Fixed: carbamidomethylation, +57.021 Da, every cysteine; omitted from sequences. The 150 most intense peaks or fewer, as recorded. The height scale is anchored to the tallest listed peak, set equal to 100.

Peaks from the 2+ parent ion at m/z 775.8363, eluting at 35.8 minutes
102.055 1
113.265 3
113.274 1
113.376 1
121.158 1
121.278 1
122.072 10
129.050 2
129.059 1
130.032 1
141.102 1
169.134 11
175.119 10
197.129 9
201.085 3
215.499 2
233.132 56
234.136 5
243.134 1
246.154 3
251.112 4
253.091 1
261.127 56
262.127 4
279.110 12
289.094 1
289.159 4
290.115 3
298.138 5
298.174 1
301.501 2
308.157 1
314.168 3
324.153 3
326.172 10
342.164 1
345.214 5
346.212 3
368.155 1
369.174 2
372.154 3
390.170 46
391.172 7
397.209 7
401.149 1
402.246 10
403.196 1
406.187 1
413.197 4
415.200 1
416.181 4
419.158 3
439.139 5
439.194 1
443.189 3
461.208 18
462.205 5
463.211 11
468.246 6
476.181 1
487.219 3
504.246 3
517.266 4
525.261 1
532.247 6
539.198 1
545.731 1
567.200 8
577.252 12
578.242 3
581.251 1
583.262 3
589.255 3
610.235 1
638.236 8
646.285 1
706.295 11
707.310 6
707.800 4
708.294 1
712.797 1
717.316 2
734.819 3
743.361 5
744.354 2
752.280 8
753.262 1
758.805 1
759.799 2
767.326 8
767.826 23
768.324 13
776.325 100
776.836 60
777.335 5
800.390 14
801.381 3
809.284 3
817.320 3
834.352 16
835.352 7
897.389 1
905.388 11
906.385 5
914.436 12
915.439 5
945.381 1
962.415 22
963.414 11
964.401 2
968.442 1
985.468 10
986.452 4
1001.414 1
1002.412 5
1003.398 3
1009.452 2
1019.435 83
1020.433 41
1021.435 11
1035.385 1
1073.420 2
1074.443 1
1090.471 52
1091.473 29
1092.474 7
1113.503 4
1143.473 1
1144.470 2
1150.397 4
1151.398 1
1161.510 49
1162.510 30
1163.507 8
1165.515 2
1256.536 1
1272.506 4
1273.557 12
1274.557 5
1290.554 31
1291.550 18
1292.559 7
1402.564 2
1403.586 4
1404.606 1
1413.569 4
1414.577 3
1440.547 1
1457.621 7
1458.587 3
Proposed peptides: {"M(ox)LEAAGGAQENGCAR": "near certain, 99%"}
Modified residues: oxidation on M1; Formula: C59H99N21O24S2; Precursor error: -2.1 ppm; Intensity explained: 59%; Bond coverage: 13 of 14
Peaks accounted for:
* 1019.435 = y10
* 233.132 = a2
* 261.127 = b2
* 1090.471 = y11
* 1161.510 = y12
* 390.170 = b3
* 1020.433 = y10 isotope
* 1290.554 = y13
* 1162.510 = y12 isotope
* 1091.473 = y11 isotope
* 962.415 = y9
* 1291.550 = y13 isotope
* 461.208 = b4
* 834.352 = y7
* 577.252 = y5
* 963.414 = y9 isotope
* 706.295 = y6
* 905.388 = y8
* 1021.435 = y10 2nd isotope
* 463.211 = y4
* 326.172 = b3-CH4SO
* 175.119 = y1
* 197.129 = b2-CH4SO
* 767.326 = p-NH3++
* 1163.507 = y12 2nd isotope
* 1292.559 = y13 2nd isotope
* 835.352 = y7 isotope
* 1092.474 = y11 2nd isotope
* 391.172 = b3 isotope
* 397.209 = b4-CH4SO
* 532.247 = b5
* 468.246 = b5-CH4SO
* 906.385 = y8 isotope
* 234.136 = a2 isotope
* 1002.412 = y10-NH3
* 504.246 = a5
* 201.085 = int. EA
* 372.154 = b3-H2O
* 246.154 = y2
* 443.189 = int. AQEN
* 817.320 = y7-NH3
* 717.316 = b8
* 1144.470 = y12-NH3
* 102.055 = E immonium
* 1001.414 = y10-H2O
* 945.381 = y9-NH3
* 243.134 = int. LE
* 406.187 = y3
* 646.285 = b7
* 581.251 = y12++

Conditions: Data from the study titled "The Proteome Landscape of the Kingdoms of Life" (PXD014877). Experimental condition: organism: Gallus gallus; fraction: high-pH fraction 7. Digested with trypsin. MS instrument: Q Exactive | fragmentation: HCD.